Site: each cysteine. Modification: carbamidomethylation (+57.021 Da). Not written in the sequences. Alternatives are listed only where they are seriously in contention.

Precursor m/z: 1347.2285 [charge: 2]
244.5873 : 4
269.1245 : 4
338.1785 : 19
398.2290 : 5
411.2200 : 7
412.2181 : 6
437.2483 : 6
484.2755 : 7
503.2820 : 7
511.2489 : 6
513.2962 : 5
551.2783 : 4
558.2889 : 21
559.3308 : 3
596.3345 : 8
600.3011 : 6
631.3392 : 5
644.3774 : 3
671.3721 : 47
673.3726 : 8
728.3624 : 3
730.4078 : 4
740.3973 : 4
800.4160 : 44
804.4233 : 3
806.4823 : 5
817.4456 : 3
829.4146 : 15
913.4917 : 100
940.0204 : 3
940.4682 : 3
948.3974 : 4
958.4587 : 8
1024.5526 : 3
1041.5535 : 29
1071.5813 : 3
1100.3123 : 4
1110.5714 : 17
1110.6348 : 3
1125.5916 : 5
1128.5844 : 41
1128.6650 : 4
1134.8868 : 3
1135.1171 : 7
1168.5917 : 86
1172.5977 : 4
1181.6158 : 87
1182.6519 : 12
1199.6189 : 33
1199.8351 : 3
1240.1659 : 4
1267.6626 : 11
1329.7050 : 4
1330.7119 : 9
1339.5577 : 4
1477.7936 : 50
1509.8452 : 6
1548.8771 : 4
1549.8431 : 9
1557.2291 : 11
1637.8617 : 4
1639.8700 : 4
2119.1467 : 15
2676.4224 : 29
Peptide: QSLVFLEIQSAPIVPIETQYVYR
Estimated probability: 0.90
Modified residues: none
Cleavages seen: 10 of 22
Measured neutral mass: 2692.442 Da
Order not fixed by the main ion series: Q1-F5, L6-E7, I8-A11, P12-I13, P15-I16, Q19-Y20, Y22-R23
Peak assignments:
338.1785  y2+
437.2483  y3+
728.3624  y5+
829.4146  y6+
958.4587  y7+
1168.5917  y9+
1267.6626  y10+
1477.7936  y12+
2119.1467  y18+
817.4456  b7+
411.2200  b4-NH3+
558.2889  b5-NH3+
671.3721  b6-NH3+
800.4160  b7-NH3+
913.4917  b8-NH3+
1041.5535  b9-NH3+
1128.5844  b10-NH3+
1199.6189  b11-NH3+
484.2755  int(LEIQ)
503.2820  int(FLEI)

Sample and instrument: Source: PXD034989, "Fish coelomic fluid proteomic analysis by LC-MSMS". Protease used: trypsin. Recorded on timsTOF Pro.